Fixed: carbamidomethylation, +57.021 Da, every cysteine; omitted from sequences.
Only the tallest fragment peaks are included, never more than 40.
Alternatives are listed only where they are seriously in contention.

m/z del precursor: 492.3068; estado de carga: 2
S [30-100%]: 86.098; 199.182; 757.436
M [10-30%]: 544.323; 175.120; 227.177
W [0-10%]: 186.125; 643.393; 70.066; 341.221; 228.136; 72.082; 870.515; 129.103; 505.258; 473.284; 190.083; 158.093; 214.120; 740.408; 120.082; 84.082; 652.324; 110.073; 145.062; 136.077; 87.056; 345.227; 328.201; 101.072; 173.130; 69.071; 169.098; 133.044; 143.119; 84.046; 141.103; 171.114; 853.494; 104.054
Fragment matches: [(175.120, "y1 +R"), (345.227, "y3 +GI"), (473.284, "y4 +Q"), (544.323, "y5 +A"), (643.393, "y6 +V"), (757.436, "y7 +N"), (870.515, "y8 +L"), (227.177, "b2 +IL"), (341.221, "b3 +N"), (158.093, "y1-NH3"), (328.201, "y3-NH3"), (740.408, "y7-NH3"), (853.494, "y8-NH3"), (199.182, "a2"), (143.119, "int VA-CO"), (171.114, "int VA"), (186.125, "int NV-CO"), (214.120, "int NV"), (228.136, "int LN"), (72.082, "imm(V)"), (84.046, "imm(Q-NH3)"), (86.098, "imm(L/I)"), (87.056, "imm(N)"), (101.072, "imm(Q)")]
Match: ILNVAQGIR 99%
PTMs: none | Share of listed intensity explained: 84% | Bond coverage: 7 of 8 | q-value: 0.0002 | Source protein: Collagen alpha-1(XVIII) chain (Col18a1, P39061) | Location: 138-146 | Observed mass: 982.599 Da | Residues the ladder does not order: G7-I8

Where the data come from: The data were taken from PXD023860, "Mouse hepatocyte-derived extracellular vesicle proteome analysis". This sample is of Mus musculus origin. Sample details: strain: AML12; material: extracellular vesicles from hepatocyte conditioned medium; genotype: wild type; medium: serum-free medium; time: 48 h conditioning; extract: ultracentrifugation EV pellet. For digestion, trypsin was used. MS/MS acquired on Q Exactive.